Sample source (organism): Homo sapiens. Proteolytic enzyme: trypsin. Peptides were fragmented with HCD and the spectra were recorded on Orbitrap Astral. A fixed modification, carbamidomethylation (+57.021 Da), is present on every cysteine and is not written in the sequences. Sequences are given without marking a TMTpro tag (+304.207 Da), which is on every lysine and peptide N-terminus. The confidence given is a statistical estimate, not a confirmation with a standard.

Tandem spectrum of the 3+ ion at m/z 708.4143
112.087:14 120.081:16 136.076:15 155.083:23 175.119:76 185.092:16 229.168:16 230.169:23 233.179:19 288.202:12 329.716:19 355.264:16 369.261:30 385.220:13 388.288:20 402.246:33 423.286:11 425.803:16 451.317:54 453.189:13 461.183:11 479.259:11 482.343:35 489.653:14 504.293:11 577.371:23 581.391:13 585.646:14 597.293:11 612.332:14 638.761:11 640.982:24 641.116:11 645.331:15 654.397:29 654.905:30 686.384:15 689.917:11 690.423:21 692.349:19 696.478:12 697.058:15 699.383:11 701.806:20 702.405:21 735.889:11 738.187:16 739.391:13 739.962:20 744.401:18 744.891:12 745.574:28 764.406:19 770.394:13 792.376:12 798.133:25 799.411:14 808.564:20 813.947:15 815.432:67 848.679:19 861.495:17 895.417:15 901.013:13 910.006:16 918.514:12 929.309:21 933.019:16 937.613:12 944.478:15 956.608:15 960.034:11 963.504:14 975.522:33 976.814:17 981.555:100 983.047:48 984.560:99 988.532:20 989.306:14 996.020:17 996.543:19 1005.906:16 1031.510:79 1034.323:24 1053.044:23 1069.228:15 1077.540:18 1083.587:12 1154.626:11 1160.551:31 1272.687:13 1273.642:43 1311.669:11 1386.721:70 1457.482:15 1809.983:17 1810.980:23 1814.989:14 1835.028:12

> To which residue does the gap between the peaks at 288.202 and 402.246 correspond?
Subtraction gives 114.044, which matches the residue mass of asparagine (N) (114.043).

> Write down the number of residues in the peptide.
Residue count: 13.

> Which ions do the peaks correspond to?
y1 = 175.12 | y2 = 288.20 | y3 = 402.25 | y5 = 645.33 | y6 = 744.40 | y7 = 815.43 | y8 = 944.48 | y9 = 1031.51 | y10 = 1160.55 | y11 = 1273.64 | y12 = 1386.72 | b1 2+ = 369.26 | b2 2+ = 425.80 | b3 2+ = 482.34 | b6 2+ = 654.91 | b7 2+ = 690.42 | b8 2+ = 739.96 | b10 2+ = 861.50 | b11 2+ = 918.51 | y3-NH3 = 385.22 | b11-NH3 2+ = 910.01 | prec-H2O 3+ = 702.41 | R-NH3 immonium = 112.09

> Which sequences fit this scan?
1. KLLESEAVNENLR (prob. 99%)

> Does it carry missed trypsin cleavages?
1 missed: after K1.

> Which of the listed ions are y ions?
y1, y2, y3, y5, y6, y7, y8, y9, y10, y11 and y12.

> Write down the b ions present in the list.
b1, b2, b3, b6, b7, b8, b10 and b11.